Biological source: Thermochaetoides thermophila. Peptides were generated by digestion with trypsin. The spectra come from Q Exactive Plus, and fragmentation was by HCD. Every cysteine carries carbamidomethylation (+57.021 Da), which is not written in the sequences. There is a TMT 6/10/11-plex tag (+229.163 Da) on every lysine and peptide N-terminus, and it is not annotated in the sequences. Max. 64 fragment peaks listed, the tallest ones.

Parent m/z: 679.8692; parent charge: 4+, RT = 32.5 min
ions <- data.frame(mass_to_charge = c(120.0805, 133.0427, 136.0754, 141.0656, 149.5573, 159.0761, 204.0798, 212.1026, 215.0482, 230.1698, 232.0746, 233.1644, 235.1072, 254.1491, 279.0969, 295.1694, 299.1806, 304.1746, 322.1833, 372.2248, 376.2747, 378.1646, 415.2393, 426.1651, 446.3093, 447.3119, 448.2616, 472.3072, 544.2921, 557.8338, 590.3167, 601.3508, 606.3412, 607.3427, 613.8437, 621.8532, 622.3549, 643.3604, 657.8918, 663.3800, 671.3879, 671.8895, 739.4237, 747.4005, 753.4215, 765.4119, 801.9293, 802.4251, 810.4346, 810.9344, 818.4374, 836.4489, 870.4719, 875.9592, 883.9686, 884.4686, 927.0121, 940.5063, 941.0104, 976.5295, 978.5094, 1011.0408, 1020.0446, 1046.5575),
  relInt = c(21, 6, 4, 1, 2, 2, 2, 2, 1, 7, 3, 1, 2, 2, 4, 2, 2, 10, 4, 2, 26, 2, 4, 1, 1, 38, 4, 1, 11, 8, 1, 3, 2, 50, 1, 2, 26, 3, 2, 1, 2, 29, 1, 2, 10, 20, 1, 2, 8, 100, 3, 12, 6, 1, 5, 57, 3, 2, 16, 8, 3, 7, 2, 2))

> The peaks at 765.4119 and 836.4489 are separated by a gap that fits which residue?
The gap comes to 71.0370. The residue that fits is alanine (A), residue mass 71.0371.

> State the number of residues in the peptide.
The peptide is 18 residues long.

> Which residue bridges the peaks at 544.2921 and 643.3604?
Peak-to-peak difference 99.0683; matches valine (V), residue mass 99.0684.

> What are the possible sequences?
ANEVNKEVYDFLASACAK (prob. 0.99)

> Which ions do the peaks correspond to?
120.0805 (F immonium) | 133.0427 (C(cam) immonium) | 136.0754 (Y immonium) | 141.0656 (int AS-H2O) | 159.0761 (int AS) | 204.0798 (int AC-CO) | 230.1698 (intact tag) | 232.0746 (int AC) | 279.0969 (int YD) | 304.1746 (y(3)^2) | 376.2747 (y(1)) | 378.1646 (int VYD) | 426.1651 (int YDF) | 447.3119 (y(2)) | 472.3072 (int NK) | 544.2921 (b(3)) | 557.8338 (b(6)^2) | 590.3167 (y(3)-NH3) | 601.3508 (int NKE) | 607.3427 (y(3)) | 613.8437 (b(7)-NH3^2) | 622.3549 (b(7)^2) | 643.3604 (b(4)) | 663.3800 (b(8)-NH3^2) | 671.8895 (b(8)^2) | 747.4005 (y(5)-H2O) | 753.4215 (b(9)^2) | 765.4119 (y(5)) | 801.9293 (b(10)-H2O^2) | 802.4251 (b(10)-NH3^2) | 810.9344 (b(10)^2) | 818.4374 (y(6)-H2O) | 836.4489 (y(6)) | 875.9592 (b(11)-NH3^2) | 884.4686 (b(11)^2) | 941.0104 (b(12)^2) | 976.5295 (b(13)^2) | 1011.0408 (b(14)-H2O^2) | 1020.0446 (b(14)^2) | 1046.5575 (b(15)-H2O^2)

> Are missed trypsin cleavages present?
1 found, after K6.

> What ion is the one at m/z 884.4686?
m/z 884.4686: b(11)^2, the first 11 residues (ANEVNKEVYDF), charge 2+.

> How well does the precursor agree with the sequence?
With a calculated m/z of 679.8700, the error comes to -1.2 ppm.

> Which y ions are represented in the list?
y1, y2, y3, y5 and y6.